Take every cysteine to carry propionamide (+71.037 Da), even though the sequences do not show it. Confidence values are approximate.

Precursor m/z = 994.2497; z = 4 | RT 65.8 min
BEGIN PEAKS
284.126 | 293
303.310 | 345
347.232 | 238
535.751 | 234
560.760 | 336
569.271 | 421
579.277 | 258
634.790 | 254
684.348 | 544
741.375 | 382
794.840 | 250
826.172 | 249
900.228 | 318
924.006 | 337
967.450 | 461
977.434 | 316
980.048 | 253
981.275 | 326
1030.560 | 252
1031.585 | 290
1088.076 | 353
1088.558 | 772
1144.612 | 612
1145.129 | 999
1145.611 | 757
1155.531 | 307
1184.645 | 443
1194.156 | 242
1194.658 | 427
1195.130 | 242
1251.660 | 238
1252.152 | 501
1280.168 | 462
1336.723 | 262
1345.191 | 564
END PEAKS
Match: MRGPELGPETSMEGDVLDTLEALGYKGPLLEEQALSK - high, 90%
PTMs: none; Elemental formula: C172H281N43O60S2; Calculated monoisotopic mass: 3972.9700 Da; Organism: Mus musculus; Residues the ladder does not order: M1-L6, P8-E9, T10-S11, M12-E13, D18-T19, L20-K26, G27-P28, L29-A34, L35-K37
Peak identities:
347.232 y3
569.271 b11-H2O^2
634.790 b12-H2O^2
684.348 b6
741.375 b7
967.450 b9
980.048 y18^2
1030.560 y9
1088.076 y20^2
1144.612 y21^2
1155.531 b11
1184.645 y11
1194.156 y22^2
1194.658 y22^2 13C
1251.660 y23^2
1252.152 y23^2 13C
1280.168 y24^2

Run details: The sample under study is from Mus musculus. Experimental condition: strain: NIH-3T3; material: fibroblast cells; treatment: retroviral transduction of ARHGAP36-LAP; time: 24 hours after transduction; medium: DMEM with 10% calf serum; extract: LAP tandem affinity purification (anti-GFP and S-protein beads), on-bead digest. Enzyme: trypsin.